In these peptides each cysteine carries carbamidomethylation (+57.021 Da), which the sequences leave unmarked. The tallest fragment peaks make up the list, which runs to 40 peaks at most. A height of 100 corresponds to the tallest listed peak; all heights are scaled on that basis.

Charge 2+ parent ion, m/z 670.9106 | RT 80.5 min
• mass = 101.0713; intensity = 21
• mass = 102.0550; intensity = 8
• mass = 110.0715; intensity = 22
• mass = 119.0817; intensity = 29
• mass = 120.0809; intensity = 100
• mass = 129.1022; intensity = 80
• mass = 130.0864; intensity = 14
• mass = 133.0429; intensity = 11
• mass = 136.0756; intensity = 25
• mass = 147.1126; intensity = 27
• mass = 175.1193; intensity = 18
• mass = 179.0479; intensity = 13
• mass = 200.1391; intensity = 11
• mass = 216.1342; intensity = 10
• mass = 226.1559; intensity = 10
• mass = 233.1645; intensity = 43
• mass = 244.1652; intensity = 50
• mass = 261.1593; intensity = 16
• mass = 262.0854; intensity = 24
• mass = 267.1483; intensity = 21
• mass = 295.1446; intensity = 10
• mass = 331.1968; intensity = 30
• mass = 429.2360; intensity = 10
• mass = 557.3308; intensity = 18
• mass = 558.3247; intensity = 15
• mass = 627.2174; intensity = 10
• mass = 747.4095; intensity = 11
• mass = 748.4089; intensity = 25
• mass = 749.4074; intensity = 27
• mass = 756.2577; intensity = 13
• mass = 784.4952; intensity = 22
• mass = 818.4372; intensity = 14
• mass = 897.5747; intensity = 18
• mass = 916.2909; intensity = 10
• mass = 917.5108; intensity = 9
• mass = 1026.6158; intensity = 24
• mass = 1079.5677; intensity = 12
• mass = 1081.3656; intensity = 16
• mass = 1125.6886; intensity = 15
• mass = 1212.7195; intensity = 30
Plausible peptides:
1) KSVELIIQVSPK (near certain, 99%)
Modifications: none
Share of listed intensity explained: 45%
Backbone bonds with an ion: 9 of 11
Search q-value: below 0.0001
Protein: Vascular cell adhesion protein 1 (Vcam1, P29533)
Position in protein: 590-601
Neutral mass: 1339.807 Da
Peak assignments:
• mass = 101.0713; intensity = 21; assignment = imm Q
• mass = 102.0550; intensity = 8; assignment = imm E
• mass = 110.0715; intensity = 22; assignment = unassigned
• mass = 119.0817; intensity = 29; assignment = unassigned
• mass = 120.0809; intensity = 100; assignment = unassigned
• mass = 129.1022; intensity = 80; assignment = y1-18
• mass = 130.0864; intensity = 14; assignment = y1-17
• mass = 133.0429; intensity = 11; assignment = unassigned
• mass = 136.0756; intensity = 25; assignment = unassigned
• mass = 147.1126; intensity = 27; assignment = y1
• mass = 175.1193; intensity = 18; assignment = unassigned
• mass = 179.0479; intensity = 13; assignment = unassigned
• mass = 200.1391; intensity = 11; assignment = unassigned
• mass = 216.1342; intensity = 10; assignment = b2
• mass = 226.1559; intensity = 10; assignment = y2-18
• mass = 233.1645; intensity = 43; assignment = unassigned
• mass = 244.1652; intensity = 50; assignment = y2
• mass = 261.1593; intensity = 16; assignment = unassigned
• mass = 262.0854; intensity = 24; assignment = unassigned
• mass = 267.1483; intensity = 21; assignment = unassigned
• mass = 295.1446; intensity = 10; assignment = unassigned
• mass = 331.1968; intensity = 30; assignment = y3
• mass = 429.2360; intensity = 10; assignment = internal SVEL
• mass = 557.3308; intensity = 18; assignment = b5
• mass = 558.3247; intensity = 15; assignment = y5
• mass = 627.2174; intensity = 10; assignment = unassigned
• mass = 747.4095; intensity = 11; assignment = unassigned
• mass = 748.4089; intensity = 25; assignment = unassigned
• mass = 749.4074; intensity = 27; assignment = unassigned
• mass = 756.2577; intensity = 13; assignment = unassigned
• mass = 784.4952; intensity = 22; assignment = y7
• mass = 818.4372; intensity = 14; assignment = unassigned
• mass = 897.5747; intensity = 18; assignment = y8
• mass = 916.2909; intensity = 10; assignment = unassigned
• mass = 917.5108; intensity = 9; assignment = unassigned
• mass = 1026.6158; intensity = 24; assignment = y9
• mass = 1079.5677; intensity = 12; assignment = unassigned
• mass = 1081.3656; intensity = 16; assignment = unassigned
• mass = 1125.6886; intensity = 15; assignment = y10
• mass = 1212.7195; intensity = 30; assignment = y11

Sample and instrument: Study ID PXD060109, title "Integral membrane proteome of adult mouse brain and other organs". The analysed material came from Mus musculus. The sample: genotype: wild type; material: spleen; extract: integral membrane fraction (carbonate-extracted); time: adult. Digestion of the proteins employed trypsin.